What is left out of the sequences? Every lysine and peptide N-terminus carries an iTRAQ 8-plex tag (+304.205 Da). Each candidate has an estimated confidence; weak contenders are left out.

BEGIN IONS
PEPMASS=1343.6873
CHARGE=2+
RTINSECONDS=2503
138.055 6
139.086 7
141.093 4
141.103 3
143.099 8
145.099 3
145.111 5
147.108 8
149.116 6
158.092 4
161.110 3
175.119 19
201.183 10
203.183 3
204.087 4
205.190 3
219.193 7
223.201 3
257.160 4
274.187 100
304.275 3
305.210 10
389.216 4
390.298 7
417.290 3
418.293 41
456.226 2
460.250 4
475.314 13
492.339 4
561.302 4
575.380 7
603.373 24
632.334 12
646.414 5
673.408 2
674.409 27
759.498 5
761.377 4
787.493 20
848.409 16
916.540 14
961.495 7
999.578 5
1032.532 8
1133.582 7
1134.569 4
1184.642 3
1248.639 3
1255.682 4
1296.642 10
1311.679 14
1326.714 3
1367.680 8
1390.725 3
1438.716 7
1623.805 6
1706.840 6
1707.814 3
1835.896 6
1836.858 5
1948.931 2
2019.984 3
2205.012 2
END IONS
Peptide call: LGQAIEM(ox)GQAAYTAISEATADVR
Confidence in the match: 99%
Alternatives: none close
PTMs: oxidation on M7 | Calculated mass: 2685.3586 Da | Mass error: +0.5 ppm | Share of listed intensity explained: 77% | Backbone bonds with an ion: 21 of 22 | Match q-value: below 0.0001 | Species: Acanthochromis polyacanthus | Observed mass: 2685.360 Da
Fragment assignments:
| m/z | ion |
|---|---|
| 274.187 | y2 |
| 418.293 | b1 |
| 674.409 | b4 |
| 603.373 | b3 |
| 787.493 | b5 |
| 175.119 | y1 |
| 848.409 | y8 |
| 916.540 | b6 |
| 1311.679 | precursor-CH4SO++ |
| 475.314 | b2 |
| 632.334 | y6 |
| 1296.642 | y12 |
| 305.210 | intact tag |
| 1032.532 | y10 |
| 1367.680 | y13 |
| 961.495 | y9 |
| 1438.716 | y14 |
| 1133.582 | y11 |
| 390.298 | a1 |
| 575.380 | a3 |
| 1706.840 | y17-CH4SO |
| 1623.805 | y16 |
| 999.578 | b7-CH4SO |
| 646.414 | a4 |
| 759.498 | a5 |
| 561.302 | y5 |
| 761.377 | y7 |
| 389.216 | y3 |
| 460.250 | y4 |
| 158.092 | y1-NH3 |
| 257.160 | y2-NH3 |
| 1248.639 | b9 |
| 2019.984 | y20-CH4SO |
| 1390.725 | b11 |

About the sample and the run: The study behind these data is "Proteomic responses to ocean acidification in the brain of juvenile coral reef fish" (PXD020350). The biological material was derived from Acanthochromis polyacanthus. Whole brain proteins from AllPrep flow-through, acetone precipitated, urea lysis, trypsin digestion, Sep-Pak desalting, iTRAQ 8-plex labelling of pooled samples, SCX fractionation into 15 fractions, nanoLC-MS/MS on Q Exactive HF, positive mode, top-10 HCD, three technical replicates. Experimental condition: material: whole brain; time: juvenile, 5 weeks old; extract: protein, tryptic peptides, SCX fractionated; mixed channels: control and elevated CO2 (short-term, long-term, inter-generational) for sensitive and tolerant parental phenotypes. Cleaved with trypsin. Run on Q Exactive HF.